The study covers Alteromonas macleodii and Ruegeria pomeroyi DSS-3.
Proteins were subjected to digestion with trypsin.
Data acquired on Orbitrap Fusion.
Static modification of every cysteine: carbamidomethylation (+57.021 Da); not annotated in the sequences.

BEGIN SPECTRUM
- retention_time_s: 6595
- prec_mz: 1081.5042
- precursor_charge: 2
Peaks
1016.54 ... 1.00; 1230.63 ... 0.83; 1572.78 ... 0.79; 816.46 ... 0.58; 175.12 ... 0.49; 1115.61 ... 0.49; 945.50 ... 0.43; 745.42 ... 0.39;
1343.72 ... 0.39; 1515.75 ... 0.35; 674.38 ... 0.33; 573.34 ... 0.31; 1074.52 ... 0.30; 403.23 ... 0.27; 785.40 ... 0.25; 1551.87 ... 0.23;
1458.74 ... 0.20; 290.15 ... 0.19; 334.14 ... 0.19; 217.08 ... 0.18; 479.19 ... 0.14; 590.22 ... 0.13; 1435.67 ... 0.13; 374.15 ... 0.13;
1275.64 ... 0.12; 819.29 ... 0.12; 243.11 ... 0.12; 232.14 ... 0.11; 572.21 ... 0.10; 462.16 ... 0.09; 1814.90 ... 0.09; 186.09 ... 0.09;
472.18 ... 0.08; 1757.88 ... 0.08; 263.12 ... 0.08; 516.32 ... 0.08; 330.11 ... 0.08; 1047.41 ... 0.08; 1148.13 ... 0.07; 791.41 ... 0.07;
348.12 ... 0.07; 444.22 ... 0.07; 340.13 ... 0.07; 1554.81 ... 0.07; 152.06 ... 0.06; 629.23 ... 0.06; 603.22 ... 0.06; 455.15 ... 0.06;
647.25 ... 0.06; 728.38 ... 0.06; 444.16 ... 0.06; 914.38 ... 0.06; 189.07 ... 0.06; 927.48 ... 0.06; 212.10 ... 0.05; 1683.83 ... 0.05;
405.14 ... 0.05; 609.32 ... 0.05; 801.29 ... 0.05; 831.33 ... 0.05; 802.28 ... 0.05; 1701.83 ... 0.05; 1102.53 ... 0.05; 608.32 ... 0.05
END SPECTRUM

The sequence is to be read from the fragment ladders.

Charge 2+ and m/z 1081.5042 put the neutral mass of the precursor at 2160.994 Da.

y ladder (C-terminus first), start = water + proton (19.018):
y1 175.12: +156.10 = R
y2 290.15: +115.03 = D
y3 403.23: +113.08 = L/I
y4 516.32: +113.09 = L/I
y5 573.34: +57.02 = G
y6 674.38: +101.04 = T
y7 745.42: +71.04 = A
y8 816.46: +71.04 = A
y9 945.50: +129.04 = E
y10 1016.54: +71.04 = A
y11 1115.61: +99.07 = V
y12 1230.63: +115.02 = D
y13 1343.72: +113.09 = L/I
y14 1458.74: +115.02 = D
y15 1515.75: +57.01 = G
y16 1572.78: +57.03 = G
y18 1757.88: +185.10 = a mass that would fit A + N, or G + K, or G + Q
y19 1814.90: +57.02 = G
Final y -> MH+: 347.10 = an unread stretch

Reading from the N-terminal end, the b series starts at a proton (1.007):
b2 217.08: +216.07 = a mass that would fit D + T, or E + S
b3 348.12: +131.04 = M
b4 405.14: +57.02 = G
b5 462.16: +57.02 = G
b6 590.22: +128.06 = Q
b7 647.25: +57.03 = G
b9 819.29: +172.04 = a mass that would fit D + G
b11 1047.41: +228.12 = a mass that would fit D + L/I, or E + V

Sequence with mass gaps: <216.07>MGGQGGDLDVAEAATGLLDR. Read L as L or I.

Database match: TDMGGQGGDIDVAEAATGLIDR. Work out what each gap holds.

TD accounts for the 216.07 gap (calc. 216.075).
Calculated mass 2160.996 Da; observed 2160.994 Da.

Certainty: very strong
Matched peaks: 175.12 y1, 186.09 internal GQ, 189.07 internal MG, 217.08 b2, 243.11 internal GGQ, 290.15 y2, 330.11 b3-H2O, 348.12 b3, 374.15 internal MGGQ, 403.23 y3, 405.14 b4, 444.16 b5-H2O, 462.16 b5, 516.32 y4, 572.21 b6-H2O, 573.34 y5, 590.22 b6, 629.23 b7-H2O, 647.25 b7, 674.38 y6, 745.42 y7, 801.29 b9-H2O, 802.28 b9-NH3, 816.46 y8, 819.29 b9, 927.48 y9-H2O, 945.50 y9, 1016.54 y10, 1047.41 b11, 1115.61 y11, 1230.63 y12, 1343.72 y13, 1458.74 y14, 1515.75 y15, 1572.78 y16, 1683.83 y17-NH3, 1757.88 y18, 1814.90 y19